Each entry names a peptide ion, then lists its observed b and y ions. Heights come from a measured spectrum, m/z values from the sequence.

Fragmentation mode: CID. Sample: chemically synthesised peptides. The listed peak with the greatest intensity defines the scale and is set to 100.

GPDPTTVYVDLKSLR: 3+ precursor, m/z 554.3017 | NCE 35
270.108 12 b3
308.711 6 y5²⁺
375.235 4 y3
468.209 1 b5
497.290 5 y8²⁺
503.330 7 y4
546.824 1 y9²⁺
597.348 5 y10²⁺
616.414 1 y5
647.872 5 y11²⁺
687.351 6 b13²⁺
696.398 100 y12²⁺
731.441 2 y6
753.912 46 y13²⁺
830.509 2 y7
993.573 2 y8
1045.484 2 b10

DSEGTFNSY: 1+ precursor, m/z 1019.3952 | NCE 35
332.109 1 b3
383.156 3 y3
389.130 2 b4
490.178 11 b5
530.225 15 y4
631.272 6 y5
637.246 43 b6
688.294 26 y6
751.289 41 b7
817.336 35 y7
838.321 100 b8
904.368 5 y8

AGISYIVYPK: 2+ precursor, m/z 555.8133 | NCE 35
242.150 7 b3
244.166 18 y2
329.182 9 b4
407.229 100 y3
435.242 1 y7²⁺
492.245 35 b5
506.297 21 y4
520.295 2 y9²⁺
605.329 12 b6
619.381 29 y5
704.398 68 b7
782.445 34 y6
867.461 21 b8
869.477 61 y7
964.514 3 b9
982.561 3 y8
1039.582 2 y9

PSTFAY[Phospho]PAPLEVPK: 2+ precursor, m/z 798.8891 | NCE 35
244.166 8 y2
286.140 3 b3
343.234 7 y3
433.208 7 b4
472.277 3 y4
504.245 5 b5
547.270 2 y9²⁺
582.789 3 y10²⁺
656.323 3 y11²⁺
682.413 18 y6
706.847 11 y12²⁺
747.275 47 b6
750.363 4 y13²⁺
753.451 2 y7
850.503 100 y8
915.365 11 b8
1093.533 30 y9
1125.502 3 b10
1164.570 36 y10
1254.544 10 b11
1311.638 11 y11
1353.613 27 b12
1412.686 1 y12

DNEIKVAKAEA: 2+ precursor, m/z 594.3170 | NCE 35
219.098 3 y2
230.077 18 b2
245.137 4 y5²⁺
290.135 6 y3
350.187 2 b6²⁺
359.120 47 b3
385.706 1 b7²⁺
415.261 8 y8²⁺
418.230 17 y4
449.753 3 b8²⁺
472.204 27 b4
479.782 8 y9²⁺
485.272 13 b9²⁺
489.267 30 y5
536.803 100 y10²⁺
549.793 57 b10²⁺
588.335 35 y6
600.299 1 b5
699.367 27 b6
716.430 55 y7
770.404 33 b7
829.514 31 y8
898.499 17 b8
958.557 10 y9
969.536 15 b9

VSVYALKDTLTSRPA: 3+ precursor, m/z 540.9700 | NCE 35
187.108 15 y2
215.624 3 y4²⁺
266.148 12 y5²⁺
286.176 4 b3
322.690 4 y6²⁺
343.209 11 y3
373.214 2 y7²⁺
381.231 12 b7²⁺
430.241 37 y4
438.745 7 b8²⁺
449.239 11 b4
489.269 32 b9²⁺
494.775 15 y9²⁺
520.277 5 b5
531.289 86 y5
545.811 4 b10²⁺
551.317 13 y10²⁺
586.835 34 y11²⁺
596.335 24 b11²⁺
633.361 16 b6
639.851 9 b12²⁺
644.373 11 y6
668.367 66 y12²⁺
717.901 100 y13²⁺
745.420 3 y7
761.456 20 b7
766.428 36 b14²⁺
860.447 2 y8
876.483 7 b8
977.530 12 b9
1090.614 4 b10

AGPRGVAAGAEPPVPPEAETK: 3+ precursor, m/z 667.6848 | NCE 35
386.198 2 y7²⁺
404.725 3 b10²⁺
469.246 12 b11²⁺
517.773 5 b12²⁺
532.785 100 y10²⁺
597.306 1 y11²⁺
615.833 11 b14²⁺
680.384 1 b8
771.388 7 y7
808.442 3 b10
937.485 37 b11
967.509 5 y9
1064.562 8 y10

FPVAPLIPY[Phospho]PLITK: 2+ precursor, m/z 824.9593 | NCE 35
245.128 1 b2
248.160 1 y2
344.197 4 b3
415.234 21 b4
456.236 3 y7²⁺
512.287 3 b5
571.381 5 y5
617.846 12 y10²⁺
625.371 18 b6
653.365 5 y11²⁺
738.455 44 b7
751.425 6 y13²⁺
814.411 2 y6
911.464 100 y7
1024.548 33 y8
1078.537 3 b9
1137.632 6 y9
1234.685 99 y10
1288.674 4 b11
1305.722 13 y11
1401.758 9 b12
1404.790 5 y12

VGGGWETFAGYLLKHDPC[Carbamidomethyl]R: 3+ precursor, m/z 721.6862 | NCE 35
271.140 2 b4
342.648 6 y5²⁺
406.695 1 y6²⁺
432.202 38 y3
457.219 11 b5
463.237 2 y7²⁺
519.779 1 y8²⁺
547.229 4 y4
586.262 6 b6
629.822 7 y10²⁺
665.340 11 y11²⁺
684.288 15 y5
687.310 4 b7
738.874 22 y12²⁺
740.385 8 b14²⁺
789.398 63 y13²⁺
808.915 2 b15²⁺
812.383 3 y6
834.378 2 b8
853.920 100 y14²⁺
866.428 41 b16²⁺
905.415 3 b9
925.467 2 y7
946.959 33 y15²⁺
962.437 1 b10
975.470 18 y16²⁺
994.970 2 b18²⁺
1003.981 44 y17²⁺
1032.491 64 y18²⁺
1038.551 2 y8
1125.500 1 b11
1238.584 1 b12
1351.668 1 b13

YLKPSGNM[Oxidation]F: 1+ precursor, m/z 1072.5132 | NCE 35
484.186 4 y4
502.302 1 b4
571.218 2 y5
589.334 3 b5
646.356 2 b6
668.271 100 y6
760.399 7 b7
796.366 32 y7
907.434 6 b8
909.450 2 y8

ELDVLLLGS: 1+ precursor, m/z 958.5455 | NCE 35
457.229 2 b4
502.324 2 y5
570.313 11 b5
683.397 51 b6
796.482 100 b7
853.503 51 b8

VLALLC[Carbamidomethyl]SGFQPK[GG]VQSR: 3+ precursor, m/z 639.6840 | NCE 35
213.160 13 b2
262.151 1 y2
284.197 11 b3
390.210 4 y3
397.281 13 b4
414.738 62 y6²⁺
478.767 8 y7²⁺
489.278 5 y4
510.365 11 b5
552.301 5 y8²⁺
580.812 6 y9²⁺
624.328 17 y10²⁺
670.396 2 b6
704.344 63 y11²⁺
714.887 2 b12²⁺
731.416 3 y5
757.428 2 b7
760.886 35 y12²⁺
764.421 1 b13²⁺
814.449 2 b8
817.428 28 y13²⁺
828.469 12 y6
852.946 100 y14²⁺
871.967 2 b15²⁺
909.488 7 y15²⁺
956.527 1 y7
961.518 6 b9
1089.576 9 b10

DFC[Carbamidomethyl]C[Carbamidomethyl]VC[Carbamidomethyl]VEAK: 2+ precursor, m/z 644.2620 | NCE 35
218.150 8 y2
263.103 4 b2
347.193 18 y3
423.133 15 b3
446.261 9 y4
513.214 100 y8²⁺
583.164 8 b4
586.748 7 y9²⁺
606.292 34 y5
682.232 14 b5
705.360 15 y6
842.263 9 b6
865.391 42 y7
941.331 22 b7
1025.421 20 y8
1070.374 21 b8
1141.411 15 b9

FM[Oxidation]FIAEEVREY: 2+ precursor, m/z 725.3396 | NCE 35
295.111 23 b2
311.124 2 y2
442.180 26 b3
467.225 54 y3
555.264 26 b4
566.293 30 y4
570.281 19 b9²⁺
578.288 6 y9²⁺
626.301 22 b5
634.803 83 b10²⁺
651.805 13 y10²⁺
695.336 49 y5
755.343 12 b6
824.378 46 y6
884.386 16 b7
895.416 100 y7
983.454 32 b8
1008.500 38 y8
1139.555 26 b9
1155.568 83 y9
1268.598 3 b10